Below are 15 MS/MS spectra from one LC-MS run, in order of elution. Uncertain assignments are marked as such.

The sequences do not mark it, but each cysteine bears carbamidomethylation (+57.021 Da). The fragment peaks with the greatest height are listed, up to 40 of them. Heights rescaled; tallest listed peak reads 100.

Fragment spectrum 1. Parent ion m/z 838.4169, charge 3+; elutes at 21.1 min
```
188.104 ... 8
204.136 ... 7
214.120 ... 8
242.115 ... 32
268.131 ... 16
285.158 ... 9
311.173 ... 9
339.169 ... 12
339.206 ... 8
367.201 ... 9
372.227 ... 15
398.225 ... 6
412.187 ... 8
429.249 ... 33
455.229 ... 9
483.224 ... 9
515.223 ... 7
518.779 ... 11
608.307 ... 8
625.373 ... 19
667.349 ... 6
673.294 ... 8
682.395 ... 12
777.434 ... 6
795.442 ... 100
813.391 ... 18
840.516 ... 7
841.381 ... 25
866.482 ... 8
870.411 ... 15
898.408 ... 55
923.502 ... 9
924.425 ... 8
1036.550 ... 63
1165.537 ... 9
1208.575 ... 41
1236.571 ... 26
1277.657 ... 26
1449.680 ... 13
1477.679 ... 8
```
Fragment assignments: no assignments
Match: unknown

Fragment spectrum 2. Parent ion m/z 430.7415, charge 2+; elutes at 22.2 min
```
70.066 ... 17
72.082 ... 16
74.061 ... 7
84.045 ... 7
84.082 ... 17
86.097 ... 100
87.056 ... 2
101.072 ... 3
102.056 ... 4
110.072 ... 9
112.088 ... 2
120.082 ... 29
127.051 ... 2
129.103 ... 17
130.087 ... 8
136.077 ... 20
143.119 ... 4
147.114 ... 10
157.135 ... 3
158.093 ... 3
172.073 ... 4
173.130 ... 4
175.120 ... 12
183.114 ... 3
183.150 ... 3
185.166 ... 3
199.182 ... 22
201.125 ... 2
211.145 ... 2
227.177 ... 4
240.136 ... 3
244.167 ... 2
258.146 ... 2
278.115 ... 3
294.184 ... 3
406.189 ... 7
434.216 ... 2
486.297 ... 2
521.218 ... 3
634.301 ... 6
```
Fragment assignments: imm L/I (86.097), imm R-NH3 (112.088), y1-NH3 (158.093), y1 (175.120), a2 (199.182), b2 (227.177), y3 (406.189), y4 (521.218), y5 (634.301)
Match: LILDCAR
How sure: high
Modifications: only the fixed ones
Calculated monoisotopic mass: 859.4586 Da

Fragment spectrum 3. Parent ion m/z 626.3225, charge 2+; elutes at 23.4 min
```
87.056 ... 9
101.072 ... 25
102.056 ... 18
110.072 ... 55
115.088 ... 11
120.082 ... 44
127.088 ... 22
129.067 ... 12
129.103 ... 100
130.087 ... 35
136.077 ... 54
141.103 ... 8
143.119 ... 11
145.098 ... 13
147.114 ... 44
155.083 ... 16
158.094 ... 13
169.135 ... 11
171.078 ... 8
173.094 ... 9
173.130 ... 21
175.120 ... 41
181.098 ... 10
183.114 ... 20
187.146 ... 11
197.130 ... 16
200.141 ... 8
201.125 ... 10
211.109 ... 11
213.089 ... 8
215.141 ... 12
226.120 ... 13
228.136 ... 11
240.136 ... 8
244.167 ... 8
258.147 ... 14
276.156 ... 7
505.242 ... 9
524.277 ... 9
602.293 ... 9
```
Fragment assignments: imm N (87.056), imm Q (101.072), imm E (102.056), imm F (120.082), y1-H2O (129.103), y1-NH3 (130.087), y1 (147.114), a2 (200.141), b2-NH3 (211.109), b2 (228.136), y2-H2O (258.147), y2 (276.156), y4 (524.277)
Match: LNDGSQITFEK
How sure: medium

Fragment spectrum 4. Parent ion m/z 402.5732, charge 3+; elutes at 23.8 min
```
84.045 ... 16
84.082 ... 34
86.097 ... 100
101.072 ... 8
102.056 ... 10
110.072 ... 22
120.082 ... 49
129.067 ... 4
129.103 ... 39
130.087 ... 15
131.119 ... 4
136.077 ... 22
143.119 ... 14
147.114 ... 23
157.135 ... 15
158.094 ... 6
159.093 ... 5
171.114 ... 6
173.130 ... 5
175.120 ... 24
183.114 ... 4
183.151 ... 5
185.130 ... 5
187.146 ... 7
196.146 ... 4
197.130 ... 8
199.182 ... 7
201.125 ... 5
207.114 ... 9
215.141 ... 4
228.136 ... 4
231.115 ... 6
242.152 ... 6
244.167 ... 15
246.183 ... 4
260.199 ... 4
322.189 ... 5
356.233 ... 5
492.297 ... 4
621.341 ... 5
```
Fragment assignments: no assignments
Match: no reliable match

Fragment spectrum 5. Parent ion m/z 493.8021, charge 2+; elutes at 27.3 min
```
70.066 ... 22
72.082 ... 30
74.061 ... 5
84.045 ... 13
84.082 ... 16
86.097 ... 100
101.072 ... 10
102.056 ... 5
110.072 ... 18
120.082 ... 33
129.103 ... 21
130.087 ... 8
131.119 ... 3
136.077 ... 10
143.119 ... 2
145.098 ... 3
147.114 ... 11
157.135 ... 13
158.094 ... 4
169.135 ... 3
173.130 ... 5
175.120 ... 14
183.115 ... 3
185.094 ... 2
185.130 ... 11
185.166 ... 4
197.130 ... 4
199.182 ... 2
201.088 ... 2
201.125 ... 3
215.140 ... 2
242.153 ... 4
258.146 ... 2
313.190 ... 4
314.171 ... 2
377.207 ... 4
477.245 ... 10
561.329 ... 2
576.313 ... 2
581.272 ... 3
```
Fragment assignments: imm T (74.061), imm E-H2O (84.045), imm K-NH3 (84.082), imm L/I (86.097), imm Q (101.072), imm E (102.056), y1-H2O (129.103), y1-NH3 (130.087), y1 (147.114), a2 (157.135), b2 (185.130), y2-H2O (258.146), int ALQ (313.190), y3 (377.207), y5 (561.329)
Match: LALQALTEK
How sure: low

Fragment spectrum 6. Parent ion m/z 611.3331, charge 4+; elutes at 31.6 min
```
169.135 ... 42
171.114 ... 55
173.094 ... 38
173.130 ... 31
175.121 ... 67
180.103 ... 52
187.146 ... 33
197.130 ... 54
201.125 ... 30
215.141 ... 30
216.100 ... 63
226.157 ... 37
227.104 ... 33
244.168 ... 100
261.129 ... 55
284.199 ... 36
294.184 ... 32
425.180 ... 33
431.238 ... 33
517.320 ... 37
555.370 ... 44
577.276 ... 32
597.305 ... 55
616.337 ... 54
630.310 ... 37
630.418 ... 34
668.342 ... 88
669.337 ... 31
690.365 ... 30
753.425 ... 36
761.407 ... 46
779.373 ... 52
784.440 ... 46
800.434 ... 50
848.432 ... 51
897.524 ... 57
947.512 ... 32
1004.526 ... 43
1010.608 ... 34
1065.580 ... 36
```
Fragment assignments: b2 (171.114), y2-H2O (226.157), y2 (244.168), b3 (284.199), int ASEH (425.180), b4 (431.238), y5 (597.305), y6 (668.342), y7-NH3 (779.373), y10 (1065.580)
Match: VALM[Oxidation]LGVGTEGPHVGLVQASEHPK
How sure: fairly high
Modifications: oxidation on M4
Calculated monoisotopic mass: 2441.2737 Da
From protein: Cochlin (Coch, A0ABK0LJ20)

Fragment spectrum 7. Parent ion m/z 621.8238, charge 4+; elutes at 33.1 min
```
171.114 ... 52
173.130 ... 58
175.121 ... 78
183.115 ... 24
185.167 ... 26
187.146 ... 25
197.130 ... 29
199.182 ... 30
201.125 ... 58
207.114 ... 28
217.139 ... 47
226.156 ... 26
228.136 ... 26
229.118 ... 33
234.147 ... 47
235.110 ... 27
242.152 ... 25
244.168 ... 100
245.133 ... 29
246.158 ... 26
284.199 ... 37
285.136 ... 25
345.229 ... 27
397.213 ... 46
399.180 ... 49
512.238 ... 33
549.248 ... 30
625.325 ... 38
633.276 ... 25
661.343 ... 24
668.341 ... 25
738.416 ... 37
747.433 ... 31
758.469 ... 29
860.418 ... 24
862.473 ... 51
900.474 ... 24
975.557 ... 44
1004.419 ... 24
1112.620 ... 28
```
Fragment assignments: y2 (234.147), y3 (397.213), b3 (399.180), y4 (512.238), y5 (625.325), b5 (633.276), y6 (738.416), b7 (860.418)
Match: FNHFSLNLNTNHGHILLDYSK
How sure: fairly high
Modifications: none
Calculated monoisotopic mass: 2483.2346 Da
From protein: Glucose-6-phosphate isomerase (Gpi, Q6P6V0)

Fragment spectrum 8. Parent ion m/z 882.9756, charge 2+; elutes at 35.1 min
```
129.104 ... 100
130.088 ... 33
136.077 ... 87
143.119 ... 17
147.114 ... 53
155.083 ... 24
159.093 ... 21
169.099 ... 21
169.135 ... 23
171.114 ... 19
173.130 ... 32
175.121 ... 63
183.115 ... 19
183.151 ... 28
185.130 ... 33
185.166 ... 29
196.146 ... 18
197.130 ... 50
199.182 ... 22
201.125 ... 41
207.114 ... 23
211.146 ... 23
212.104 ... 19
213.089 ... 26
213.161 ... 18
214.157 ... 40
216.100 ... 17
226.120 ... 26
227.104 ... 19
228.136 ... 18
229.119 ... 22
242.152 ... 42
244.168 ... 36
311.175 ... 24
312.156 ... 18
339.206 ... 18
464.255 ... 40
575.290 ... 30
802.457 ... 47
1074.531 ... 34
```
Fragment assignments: y1-H2O (129.104), y1-NH3 (130.088), imm Y (136.077), y1 (147.114), a2 (214.157), b2 (242.152), b3-H2O (311.175), b3-NH3 (312.156), int PIQ (339.206), y4 (464.255), y5-NH3 (575.290), y7 (802.457)
Match: QLSFSLSAEPIQGPYK
How sure: fairly high
Modifications: none
Calculated monoisotopic mass: 1763.9094 Da

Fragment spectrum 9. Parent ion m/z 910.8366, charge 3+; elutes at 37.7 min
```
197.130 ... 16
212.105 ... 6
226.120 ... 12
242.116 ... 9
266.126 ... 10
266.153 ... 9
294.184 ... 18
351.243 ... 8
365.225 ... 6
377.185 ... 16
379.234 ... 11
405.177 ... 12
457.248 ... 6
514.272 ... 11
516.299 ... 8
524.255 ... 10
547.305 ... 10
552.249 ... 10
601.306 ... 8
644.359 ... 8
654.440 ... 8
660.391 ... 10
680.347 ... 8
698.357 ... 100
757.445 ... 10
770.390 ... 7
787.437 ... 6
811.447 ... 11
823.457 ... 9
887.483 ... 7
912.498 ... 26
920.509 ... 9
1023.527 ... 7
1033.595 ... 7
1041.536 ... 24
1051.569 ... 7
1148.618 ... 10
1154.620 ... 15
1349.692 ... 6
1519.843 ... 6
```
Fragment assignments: b2 (197.130), int PSG (242.116), int HQ (266.126), int PPA (266.153), b3 (294.184), b4 (365.225), y3 (457.248), y4 (514.272), int PPAIH (516.299), int PAIHQ (547.305), int PSGYF (552.249), y5 (601.306), int PPAIHQ (644.359), int PAIHQL (660.391), y6-H2O (680.347), y6 (698.357), y7 (811.447), y8 (912.498), y9-H2O (1023.527), y9 (1041.536), y10 (1154.620)
Match: VPPAIHQLYLDSNKIETIPSGYFK
How sure: fairly high
Modifications: none
Calculated monoisotopic mass: 2729.4429 Da
From protein: Prolargin (Prelp, Q9EQP5)

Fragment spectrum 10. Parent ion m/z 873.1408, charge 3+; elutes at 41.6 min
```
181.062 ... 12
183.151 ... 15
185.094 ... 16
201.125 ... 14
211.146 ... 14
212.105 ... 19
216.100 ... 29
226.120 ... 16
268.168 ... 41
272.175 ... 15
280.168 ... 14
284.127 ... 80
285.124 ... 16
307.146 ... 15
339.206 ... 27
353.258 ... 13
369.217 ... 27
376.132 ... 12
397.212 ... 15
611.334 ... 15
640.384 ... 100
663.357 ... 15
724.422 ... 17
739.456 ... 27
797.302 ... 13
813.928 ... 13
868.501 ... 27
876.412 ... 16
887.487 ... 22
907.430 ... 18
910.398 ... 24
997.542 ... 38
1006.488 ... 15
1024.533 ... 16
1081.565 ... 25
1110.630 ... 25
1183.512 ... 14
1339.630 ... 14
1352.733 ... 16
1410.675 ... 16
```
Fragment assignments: a2 (183.151), b2 (211.146), b3 (268.168), y2 (272.175), int PGLA (339.206), int PSAL (369.217), y11-NH3²⁺ (611.334), y6 (640.384), y7 (739.456), y8 (868.501), y9 (997.542), b19²⁺ (1081.565), y10 (1110.630), y12 (1352.733)
Match: LPGLAFLYM[Oxidation]DKNQLEEVPSALPR
How sure: fairly high
Modifications: oxidation on M9
Calculated monoisotopic mass: 2616.3622 Da
From protein: Prolargin (Prelp, Q9EQP5)

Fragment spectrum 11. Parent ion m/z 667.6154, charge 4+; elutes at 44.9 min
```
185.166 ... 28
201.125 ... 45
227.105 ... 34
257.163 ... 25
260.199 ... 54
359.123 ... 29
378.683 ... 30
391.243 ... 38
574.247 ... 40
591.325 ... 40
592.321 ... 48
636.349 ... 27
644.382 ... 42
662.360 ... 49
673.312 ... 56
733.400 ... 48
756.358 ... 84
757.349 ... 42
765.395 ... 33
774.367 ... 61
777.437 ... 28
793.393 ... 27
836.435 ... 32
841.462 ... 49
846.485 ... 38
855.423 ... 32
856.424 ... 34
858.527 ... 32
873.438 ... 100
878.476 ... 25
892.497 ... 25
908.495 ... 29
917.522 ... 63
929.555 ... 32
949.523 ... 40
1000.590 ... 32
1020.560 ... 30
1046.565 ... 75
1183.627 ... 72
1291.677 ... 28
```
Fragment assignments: int VT (201.125), y2 (260.199), int DDQ (359.123), b7-H2O²⁺ (378.683), y3 (391.243), b5 (574.247), y5 (591.325), y11²⁺ (592.321), y6 (662.360), b6 (673.312), y7 (733.400), b7-H2O (756.358), b7-NH3 (757.349), b7 (774.367), y15²⁺ (777.437), y17²⁺ (841.462), y8 (846.485), b8-H2O (855.423), b8-NH3 (856.424), b8 (873.438), y9 (917.522), y10 (1046.565), y11 (1183.627)
Match: SKDDQVTVIGAGVTLHEALAAAEMLK
How sure: high
Modifications: none
Calculated monoisotopic mass: 2666.3949 Da
From protein: Transketolase (Tkt, P50137)

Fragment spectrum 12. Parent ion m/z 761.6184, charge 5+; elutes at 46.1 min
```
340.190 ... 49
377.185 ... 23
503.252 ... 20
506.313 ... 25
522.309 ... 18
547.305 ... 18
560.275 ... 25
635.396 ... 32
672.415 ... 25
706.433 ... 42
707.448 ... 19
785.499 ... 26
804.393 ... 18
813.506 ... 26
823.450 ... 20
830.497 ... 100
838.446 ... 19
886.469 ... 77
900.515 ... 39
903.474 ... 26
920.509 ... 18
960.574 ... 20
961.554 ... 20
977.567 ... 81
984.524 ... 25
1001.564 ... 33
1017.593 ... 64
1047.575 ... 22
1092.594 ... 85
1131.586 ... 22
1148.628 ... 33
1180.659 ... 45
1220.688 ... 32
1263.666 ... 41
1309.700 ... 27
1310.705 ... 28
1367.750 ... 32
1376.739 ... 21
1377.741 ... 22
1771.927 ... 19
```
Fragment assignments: y4 (506.313), int PAIHQ (547.305), y7 (830.497), y15²⁺ (886.469), y8 (977.567), y17-H2O²⁺ (984.524), b9-H2O (1001.564), y9 (1092.594), y10 (1220.688), y11 (1367.750), y15 (1771.927)
Match: VPPAIHQLYLDSNKIETIPSGYFKDFPNLAFIR
How sure: low
Likely also present: KFDLGQDVIDFTGHALALYR/3 at m/z 760.41, with y4 (522.309), y5 (635.396), y6 (706.433), b7 (804.393), y8 (900.515), y10 (1148.628), y11 (1263.666), y12 (1376.739)

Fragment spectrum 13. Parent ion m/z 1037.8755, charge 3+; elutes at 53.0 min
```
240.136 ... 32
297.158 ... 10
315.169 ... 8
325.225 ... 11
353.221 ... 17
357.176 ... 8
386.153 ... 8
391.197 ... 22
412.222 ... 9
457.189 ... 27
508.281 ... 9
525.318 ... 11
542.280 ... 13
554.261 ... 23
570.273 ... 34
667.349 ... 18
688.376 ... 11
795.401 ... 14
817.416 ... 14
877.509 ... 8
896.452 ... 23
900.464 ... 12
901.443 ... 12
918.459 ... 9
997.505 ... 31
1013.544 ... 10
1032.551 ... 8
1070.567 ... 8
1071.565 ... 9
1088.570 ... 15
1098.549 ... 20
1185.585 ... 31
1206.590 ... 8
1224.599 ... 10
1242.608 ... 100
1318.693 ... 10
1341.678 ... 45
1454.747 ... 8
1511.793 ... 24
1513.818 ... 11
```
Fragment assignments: int PAA (240.136), int LSN-H2O (297.158), int LSN (315.169), int PAAL (353.221), b4 (386.153), y3 (391.197), int PLSN (412.222), b5 (457.189), a6 (542.280), y4 (554.261), b6 (570.273), y5 (667.349), int PLSNLY (688.376), y6 (795.401), y7 (896.452), y8 (997.505), y9 (1098.549), y10 (1185.585), y11-H2O (1224.599), y11 (1242.608), y12 (1341.678), y13 (1454.747), y14 (1511.793)
Match: GCPAALPLSNLYETLGIVGSTTTQLYTDR
How sure: high
Modifications: only the fixed ones
Calculated monoisotopic mass: 3110.5594 Da
From protein: Transforming growth factor-beta-induced protein ig-h3 (Tgfbi, D4A8G5)

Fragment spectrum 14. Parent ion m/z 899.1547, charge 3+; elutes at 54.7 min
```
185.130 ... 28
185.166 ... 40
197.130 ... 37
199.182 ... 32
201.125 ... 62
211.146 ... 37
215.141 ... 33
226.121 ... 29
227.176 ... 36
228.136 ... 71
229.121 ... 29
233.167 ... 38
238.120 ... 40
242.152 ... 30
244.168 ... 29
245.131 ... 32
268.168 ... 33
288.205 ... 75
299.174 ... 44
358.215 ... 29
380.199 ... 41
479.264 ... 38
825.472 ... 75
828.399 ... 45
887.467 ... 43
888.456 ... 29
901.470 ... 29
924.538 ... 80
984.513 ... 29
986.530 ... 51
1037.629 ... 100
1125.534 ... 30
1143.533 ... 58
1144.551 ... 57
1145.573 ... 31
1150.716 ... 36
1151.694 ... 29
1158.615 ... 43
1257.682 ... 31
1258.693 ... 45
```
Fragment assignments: a2 (215.141), y2 (288.205), b3 (380.199), b4 (479.264), y6 (825.472), b7 (828.399), y7 (924.538), b18-NH3²⁺ (984.513), y8 (1037.629), b10-H2O (1125.534), b10 (1143.533), y9 (1150.716), y20²⁺ (1158.615)
Match: IEHVFSDLDSPASFILVNYIFLR
How sure: fairly high
Modifications: none
Calculated monoisotopic mass: 2694.4057 Da
From protein: Corticosteroid-binding globulin (Serpina6, P31211)

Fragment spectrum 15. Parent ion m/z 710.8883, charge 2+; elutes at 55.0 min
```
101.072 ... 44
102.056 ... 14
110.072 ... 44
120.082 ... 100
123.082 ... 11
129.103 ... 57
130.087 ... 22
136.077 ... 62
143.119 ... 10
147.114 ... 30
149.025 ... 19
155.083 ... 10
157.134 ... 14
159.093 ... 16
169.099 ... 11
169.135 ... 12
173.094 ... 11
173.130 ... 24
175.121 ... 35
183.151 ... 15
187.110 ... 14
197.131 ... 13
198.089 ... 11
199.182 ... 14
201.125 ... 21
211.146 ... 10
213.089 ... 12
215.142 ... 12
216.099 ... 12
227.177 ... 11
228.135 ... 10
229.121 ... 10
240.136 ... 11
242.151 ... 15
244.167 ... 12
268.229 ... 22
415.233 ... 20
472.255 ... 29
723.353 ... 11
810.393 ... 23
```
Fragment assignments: no assignments
Match: no peptide assigned

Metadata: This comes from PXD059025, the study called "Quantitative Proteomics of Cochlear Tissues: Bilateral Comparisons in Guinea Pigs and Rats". Organisms in this study: Rattus norvegicus and Cavia porcellus. Sample conditions: run type: fraction series; material: cochlea (whole tissue); health: healthy; extract: SDS-PAGE in-gel trypsin digest; fraction: gel slice 4. enzyme=trypsin. Instrument: Q Exactive (fragmentation by HCD).